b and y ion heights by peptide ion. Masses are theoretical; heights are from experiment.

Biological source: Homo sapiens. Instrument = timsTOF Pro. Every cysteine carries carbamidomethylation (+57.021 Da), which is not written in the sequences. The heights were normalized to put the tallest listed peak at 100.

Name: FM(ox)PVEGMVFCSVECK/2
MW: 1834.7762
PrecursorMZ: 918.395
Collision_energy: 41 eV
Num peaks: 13
436.186 75 y3
491.232 40 b4
535.254 42 y4
620.275 87 b5
622.286 51 y5
677.296 32 b6
782.317 64 y6
808.337 100 b7
929.386 6 y7
1028.454 49 y8
1159.495 46 y9
1345.558 39 y11
1541.680 42 y13

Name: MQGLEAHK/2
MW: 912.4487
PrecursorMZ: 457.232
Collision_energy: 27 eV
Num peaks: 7
284.172 43 y2
317.128 53 b3
355.209 34 y3
484.251 52 y4
654.357 100 y6
767.350 54 b7
782.416 59 y7

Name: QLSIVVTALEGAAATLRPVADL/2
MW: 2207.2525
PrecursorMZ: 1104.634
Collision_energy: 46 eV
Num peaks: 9
541.334 56 b5
884.520 50 y8
925.572 81 b9
955.557 60 y9
1054.614 100 b10
1154.653 95 y12
1253.710 53 b13
1283.695 79 y13
1568.864 65 y16

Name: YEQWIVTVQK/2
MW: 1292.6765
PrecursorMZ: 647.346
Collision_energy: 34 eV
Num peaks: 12
293.113 70 b2
421.172 98 b3
475.287 73 y4
574.356 69 y5
607.251 100 b4
687.440 97 y6
720.335 65 b5
819.404 68 b6
873.519 37 y7
920.451 60 b7
1001.578 36 y8
1130.620 21 y9

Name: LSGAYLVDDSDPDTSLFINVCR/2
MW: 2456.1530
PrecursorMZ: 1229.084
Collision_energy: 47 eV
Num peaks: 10
258.145 87 b3
548.261 58 y4
661.345 100 y5
704.398 50 b7
819.425 59 b8
921.497 61 y7
934.452 81 b9
1008.530 77 y8
1021.484 86 b10
1109.577 47 y9

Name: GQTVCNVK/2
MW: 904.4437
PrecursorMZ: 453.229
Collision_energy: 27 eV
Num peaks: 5
360.224 100 y3
520.255 92 y4
619.323 63 y5
720.371 58 y6
759.345 92 b7

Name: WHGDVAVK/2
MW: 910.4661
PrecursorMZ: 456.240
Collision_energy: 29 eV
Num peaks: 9
246.181 100 y2
324.146 38 b2
416.287 43 y4
496.194 24 b4
531.314 24 y5
588.335 32 y6
595.262 48 b5
666.299 42 b6
725.394 42 y7

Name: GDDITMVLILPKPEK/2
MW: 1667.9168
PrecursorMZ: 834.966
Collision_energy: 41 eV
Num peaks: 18
276.155 30 y2
288.083 19 b3
373.208 55 y3
401.167 48 b4
501.303 30 y4
502.214 60 b5
598.356 74 y5
633.255 44 b6
711.440 100 y6
732.323 35 b7
824.524 55 y7
845.407 25 b8
937.608 89 y8
958.491 18 b9
1036.677 39 y9
1071.575 16 b10
1167.717 14 y10
1268.765 33 y11

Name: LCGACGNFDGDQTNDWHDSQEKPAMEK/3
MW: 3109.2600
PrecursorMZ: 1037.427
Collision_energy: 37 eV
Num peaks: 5
331.143 100 b3
575.286 80 y5
995.371 96 b9
1275.035 39 y22^2
1355.051 80 y23^2

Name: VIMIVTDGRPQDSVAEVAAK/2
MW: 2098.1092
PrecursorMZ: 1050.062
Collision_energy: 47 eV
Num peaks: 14
344.200 68 b3
388.255 52 y4
457.284 100 b4
517.298 39 y5
588.335 34 y6
657.400 83 b6
687.404 49 y7
772.427 72 b7
774.436 52 y8
985.550 40 b9
1114.574 14 y11
1325.688 69 b12
1327.696 35 y13
1412.720 16 b13

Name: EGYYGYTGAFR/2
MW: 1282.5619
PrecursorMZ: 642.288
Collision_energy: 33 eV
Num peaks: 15
322.187 6 y2
350.135 35 b3
393.224 12 y3
450.246 23 y4
513.198 6 b4
551.294 61 y5
570.219 6 b5
714.357 64 y6
733.283 6 b6
771.378 47 y7
834.330 7 b7
891.352 2 b8
934.442 100 y8
1097.505 6 y9
1154.526 5 y10

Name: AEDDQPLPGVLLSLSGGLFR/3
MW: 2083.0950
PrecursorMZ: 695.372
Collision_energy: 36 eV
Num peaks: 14
201.087 73 b2
316.114 73 b3
322.187 65 y2
549.314 92 y5
636.346 62 y6
656.252 89 b6
658.390 100 y13^2
749.430 68 y7
769.336 69 b7
836.462 9 y8
923.411 87 b9
949.547 27 y9
1135.563 52 b11
1335.679 71 b13